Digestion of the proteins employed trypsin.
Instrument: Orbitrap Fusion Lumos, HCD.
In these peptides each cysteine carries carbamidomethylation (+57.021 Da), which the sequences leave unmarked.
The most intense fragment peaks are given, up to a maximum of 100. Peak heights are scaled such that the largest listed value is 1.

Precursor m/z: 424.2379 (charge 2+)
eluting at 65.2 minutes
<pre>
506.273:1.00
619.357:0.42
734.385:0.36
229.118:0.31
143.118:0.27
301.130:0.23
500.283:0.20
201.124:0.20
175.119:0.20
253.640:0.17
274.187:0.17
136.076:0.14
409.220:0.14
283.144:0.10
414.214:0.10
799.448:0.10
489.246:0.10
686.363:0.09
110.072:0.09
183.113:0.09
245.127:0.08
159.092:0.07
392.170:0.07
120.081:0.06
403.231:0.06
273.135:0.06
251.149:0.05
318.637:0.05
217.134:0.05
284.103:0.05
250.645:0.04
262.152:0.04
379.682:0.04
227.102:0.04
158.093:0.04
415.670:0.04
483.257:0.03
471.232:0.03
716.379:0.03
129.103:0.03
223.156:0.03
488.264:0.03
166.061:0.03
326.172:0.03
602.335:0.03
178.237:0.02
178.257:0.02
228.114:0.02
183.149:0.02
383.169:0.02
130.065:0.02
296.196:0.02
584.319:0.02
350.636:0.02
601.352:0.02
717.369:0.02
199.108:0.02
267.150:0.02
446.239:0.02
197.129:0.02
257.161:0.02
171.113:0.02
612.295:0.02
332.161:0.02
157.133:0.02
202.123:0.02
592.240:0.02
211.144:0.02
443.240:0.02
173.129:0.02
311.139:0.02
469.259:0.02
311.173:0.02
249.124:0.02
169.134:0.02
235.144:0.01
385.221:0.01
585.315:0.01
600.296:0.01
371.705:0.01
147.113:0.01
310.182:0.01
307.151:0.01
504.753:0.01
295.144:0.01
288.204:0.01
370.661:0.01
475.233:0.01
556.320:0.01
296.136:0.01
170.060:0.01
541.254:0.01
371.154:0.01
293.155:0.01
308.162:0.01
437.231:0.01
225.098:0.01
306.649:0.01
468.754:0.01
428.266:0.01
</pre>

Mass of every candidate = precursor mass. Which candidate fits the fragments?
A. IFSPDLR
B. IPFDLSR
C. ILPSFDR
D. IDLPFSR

D.

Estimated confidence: 0.99
Ions assigned: 120.081: F immonium | 158.093: y1-NH3 | 175.119: y1 | 183.149: int(LP-CO) | 201.124: a2 | 211.144: int(LP) | 229.118: b2 | 245.127: y2-NH3 | 253.640: y4++ | 262.152: y2 | 310.182: y5++ | 326.172: int(DLP) | 332.161: int(PFS) | 409.220: y3 | 488.264: y4-H2O | 489.246: y4-NH3 | 506.273: y4 | 601.352: y5-H2O | 602.335: y5-NH3 | 619.357: y5 | 716.379: y6-H2O | 734.385: y6
Looks chimeric with: GIYHLWPEVR, 3+, precursor 423.90. Ions: 171.113: b2 | 274.187: y2 | 403.231: y3 | 471.232: b4 | 500.283: y4 | 584.319: b5 | 686.363: y5 | 799.448: y6